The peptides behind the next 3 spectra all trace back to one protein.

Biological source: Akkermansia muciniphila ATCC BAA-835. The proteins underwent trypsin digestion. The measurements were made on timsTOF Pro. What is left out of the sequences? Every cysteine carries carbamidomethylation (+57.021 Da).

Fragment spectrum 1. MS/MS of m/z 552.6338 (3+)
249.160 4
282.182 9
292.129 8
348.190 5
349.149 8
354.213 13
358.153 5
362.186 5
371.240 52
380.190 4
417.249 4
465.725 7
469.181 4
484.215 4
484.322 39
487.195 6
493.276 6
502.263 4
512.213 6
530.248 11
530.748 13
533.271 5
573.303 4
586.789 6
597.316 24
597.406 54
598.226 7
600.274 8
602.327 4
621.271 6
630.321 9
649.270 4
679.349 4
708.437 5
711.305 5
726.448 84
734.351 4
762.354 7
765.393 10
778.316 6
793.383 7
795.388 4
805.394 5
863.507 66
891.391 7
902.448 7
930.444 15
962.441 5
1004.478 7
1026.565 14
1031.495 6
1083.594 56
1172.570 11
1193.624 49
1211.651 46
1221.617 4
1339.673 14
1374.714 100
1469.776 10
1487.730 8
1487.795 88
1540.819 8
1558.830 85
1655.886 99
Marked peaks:
mz,ion
371.240,y(3)
484.322,y(4)
597.406,y(5)
726.448,y(6)
863.507,y(7)
1026.565,y(8)
1083.594,y(9)
1211.651,y(10)
1374.714,y(11)
1487.795,y(12)
1558.830,y(13)
282.182,b(3)
573.303,b(5)
630.321,b(6)
793.383,b(7)
930.444,b(8)
465.725,b(8)^2
530.248,b(9)^2
1172.570,b(10)
586.789,b(10)^2
354.213,y(3)-NH3
708.437,y(6)-H2O
597.316,y(10)-H2O^2
679.349,y(11)-NH3^2
1469.776,y(12)-H2O
1540.819,y(13)-H2O
602.327,a(6)
765.393,a(7)
902.448,a(8)
1655.886,parent
292.129,int(YQ)
348.190,int(ALY)
349.149,int(YQG)
380.190,int(HEI)
487.195,int(GYHE)
493.276,int(HEII)
512.213,int(YQGY)
530.748,b(9)^2 isotope
First choice: PALYQGYHEIIPVR
Reliability: 99%

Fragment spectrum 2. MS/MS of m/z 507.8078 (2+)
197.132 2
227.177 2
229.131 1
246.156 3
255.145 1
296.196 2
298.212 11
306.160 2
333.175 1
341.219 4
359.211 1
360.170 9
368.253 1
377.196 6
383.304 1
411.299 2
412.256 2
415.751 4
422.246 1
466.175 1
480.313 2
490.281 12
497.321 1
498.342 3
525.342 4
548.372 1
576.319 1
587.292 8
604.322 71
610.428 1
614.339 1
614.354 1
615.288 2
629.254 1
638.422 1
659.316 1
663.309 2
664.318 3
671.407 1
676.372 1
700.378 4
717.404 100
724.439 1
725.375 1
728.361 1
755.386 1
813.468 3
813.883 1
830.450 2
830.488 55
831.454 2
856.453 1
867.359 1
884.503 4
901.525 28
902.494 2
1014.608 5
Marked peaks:
mz,ion
246.156,y(2)
377.196,y(3)
490.281,y(4)
604.322,y(5)
717.404,y(6)
359.211,y(6)^2
830.488,y(7)
415.751,y(7)^2
901.525,y(8)
298.212,b(3)
411.299,b(4)
525.342,b(5)
638.422,b(6)
229.131,y(2)-NH3
360.170,y(3)-NH3
587.292,y(5)-NH3
700.378,y(6)-NH3
813.468,y(7)-NH3
884.503,y(8)-NH3
383.304,a(4)
610.428,a(6)
1014.608,parent
227.177,int(IL)
341.219,int(ILN)
412.256,int(AILN)
First choice: IAILNLMAR
Reliability: 99%

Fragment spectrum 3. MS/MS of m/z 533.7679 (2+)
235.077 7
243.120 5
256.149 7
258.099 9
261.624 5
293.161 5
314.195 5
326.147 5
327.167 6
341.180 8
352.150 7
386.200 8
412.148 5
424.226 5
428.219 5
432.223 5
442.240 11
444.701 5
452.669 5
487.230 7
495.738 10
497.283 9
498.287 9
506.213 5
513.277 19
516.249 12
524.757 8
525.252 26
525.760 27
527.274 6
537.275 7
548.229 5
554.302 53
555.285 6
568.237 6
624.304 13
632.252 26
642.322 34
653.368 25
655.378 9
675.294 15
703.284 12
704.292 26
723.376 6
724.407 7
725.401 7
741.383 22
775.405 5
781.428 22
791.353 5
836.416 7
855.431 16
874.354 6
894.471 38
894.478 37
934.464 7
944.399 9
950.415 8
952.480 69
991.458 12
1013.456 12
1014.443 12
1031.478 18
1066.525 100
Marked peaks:
mz,ion
442.240,y(4)
513.277,y(5)
642.322,y(6)
741.383,y(7)
855.431,y(8)
428.219,y(8)^2
952.480,y(9)
326.147,b(3)
424.226,y(4)-H2O
624.304,y(6)-H2O
723.376,y(7)-H2O
934.464,y(9)-H2O
524.757,parent-H2O^2
525.252,parent-NH3^2
1066.525,parent
First choice: NPNVEAGTHK
Reliability: 99%

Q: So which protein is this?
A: Diaminopimelate decarboxylase (lysA, B2UQ22).

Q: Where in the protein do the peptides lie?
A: IAILNLMAR (65-73), NPNVEAGTHK (151-160), PALYQGYHEIIPVR (326-339).

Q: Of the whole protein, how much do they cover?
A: The sequence coverage is 33 of 429 residues, equal to 8%.